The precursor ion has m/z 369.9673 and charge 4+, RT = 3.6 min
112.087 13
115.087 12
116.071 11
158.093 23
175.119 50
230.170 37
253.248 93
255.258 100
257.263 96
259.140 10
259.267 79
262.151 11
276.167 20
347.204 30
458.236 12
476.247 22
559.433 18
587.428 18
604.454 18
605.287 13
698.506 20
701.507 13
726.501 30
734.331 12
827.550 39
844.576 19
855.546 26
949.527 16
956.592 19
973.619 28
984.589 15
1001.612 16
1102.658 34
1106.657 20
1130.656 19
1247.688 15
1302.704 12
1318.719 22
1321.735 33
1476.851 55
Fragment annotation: Imm-R-NH3 at 112.087, y1-NH3 at 158.093, y1 at 175.119, tag ion at 230.170, y2-NH3 at 259.140, y2 at 276.167, y3 at 347.204, y4-H2O at 458.236, y4 at 476.247, a1 at 559.433, b1 at 587.428, y5 at 605.287, b2-NH3 at 726.501, y6 at 734.331, a3 at 844.576, b3-NH3 at 855.546, a4 at 973.619, b4-NH3 at 984.589, b4 at 1001.612, a5 at 1102.658, b5 at 1130.656, precursor at 1476.851
Candidates:
#1 (+229.16)-K(+229.16)REEEATR (prob. 90%)
Modifications: a TMT 6/10/11-plex tag on the N-terminus and a TMT 6/10/11-plex tag on K1 | Elemental formula: C56[13C]8H111N17[15N]2O20 | Mass error: -4.1 ppm | Explained intensity: 45% | Cleavages seen: 7 of 7 | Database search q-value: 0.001 | Organism: Pisum sativum | Neutral mass: 1475.840 Da | Order not fixed by the main ion series: none

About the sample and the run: Biological source: Lathyrus oleraceus subsp. oleraceus. The sample: material: seed protein isolate. Enzymatic digestion was performed using trypsin. Note that the instrument was Q Exactive.